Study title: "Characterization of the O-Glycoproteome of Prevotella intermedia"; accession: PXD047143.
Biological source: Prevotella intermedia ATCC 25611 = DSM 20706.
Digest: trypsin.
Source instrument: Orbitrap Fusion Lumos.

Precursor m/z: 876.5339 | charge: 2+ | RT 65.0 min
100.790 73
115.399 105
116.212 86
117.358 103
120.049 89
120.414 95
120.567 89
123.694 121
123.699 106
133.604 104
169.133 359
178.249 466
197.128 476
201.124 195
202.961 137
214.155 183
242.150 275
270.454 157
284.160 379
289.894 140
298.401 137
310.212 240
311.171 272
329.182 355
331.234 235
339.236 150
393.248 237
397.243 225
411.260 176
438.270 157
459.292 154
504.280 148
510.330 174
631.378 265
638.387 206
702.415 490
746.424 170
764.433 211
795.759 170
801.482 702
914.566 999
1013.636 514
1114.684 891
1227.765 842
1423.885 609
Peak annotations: y3 +ALK (331.234), y4 +Q (459.292), y6 +TA (631.378), y7 +A (702.415), y8 +V (801.482), y9 +L (914.566), y10 +V (1013.636), y11 +T (1114.684), y12 +L (1227.765), y14 +PV (1423.885), b3 +AGI (242.150), b4 +S (329.182), b7 +PVL (638.387), b4-H2O (311.171), a3 (214.155), int. PV-CO (169.133), int. PV (197.128), int. IS (201.124), int. SPV (284.160), int. PVL (310.212), int. ISPV (397.243), int. PVLT (411.260), int. PVLTV (510.330)
Likeliest peptide: AGISPVLTVLVATAQALK, 99%
Chemical formula: C80H142N20O23
Monoisotopic mass: 1751.0557 Da
Mass error: -1.4 ppm
Share of listed intensity explained: 74%
Bonds covered: 11 of 17
Order not shown by the fragments: A1-I3, P5-V6, T13-A14, A16-K18